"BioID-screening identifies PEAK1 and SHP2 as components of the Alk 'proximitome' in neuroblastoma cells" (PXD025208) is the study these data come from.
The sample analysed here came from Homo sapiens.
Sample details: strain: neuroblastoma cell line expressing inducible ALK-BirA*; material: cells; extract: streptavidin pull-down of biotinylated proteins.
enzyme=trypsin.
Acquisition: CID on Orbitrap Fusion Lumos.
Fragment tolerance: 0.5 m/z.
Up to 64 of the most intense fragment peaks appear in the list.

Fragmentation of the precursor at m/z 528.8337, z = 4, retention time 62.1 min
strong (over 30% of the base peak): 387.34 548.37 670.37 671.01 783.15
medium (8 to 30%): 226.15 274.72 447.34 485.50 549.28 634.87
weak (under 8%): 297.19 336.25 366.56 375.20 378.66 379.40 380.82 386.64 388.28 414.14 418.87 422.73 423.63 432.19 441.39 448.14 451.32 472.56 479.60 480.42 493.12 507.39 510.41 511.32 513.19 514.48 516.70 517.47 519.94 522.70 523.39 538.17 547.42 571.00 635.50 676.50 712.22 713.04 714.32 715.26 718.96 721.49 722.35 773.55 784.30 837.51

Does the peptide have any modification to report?
Yes. Mods: a TMTpro tag on the N-terminus and a TMTpro tag on K14.

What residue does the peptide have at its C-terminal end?
K, lysine.

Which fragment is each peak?
226.15  y1^2+
274.72  y2^2+
387.34  y4^2+
451.32  y1
514.48  b7^2+
548.37  y2
549.28  y2 isotope
571.00  b8^2+
634.87  b9^2+
670.37  b10^2+
783.15  b12^2+

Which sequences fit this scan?
[TMTpro]-SVLRPAVLQAPQPK[TMTpro] (99%)

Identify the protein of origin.
Ran-binding protein 3 (RANBP3, Q9H6Z4), residues 170 to 183.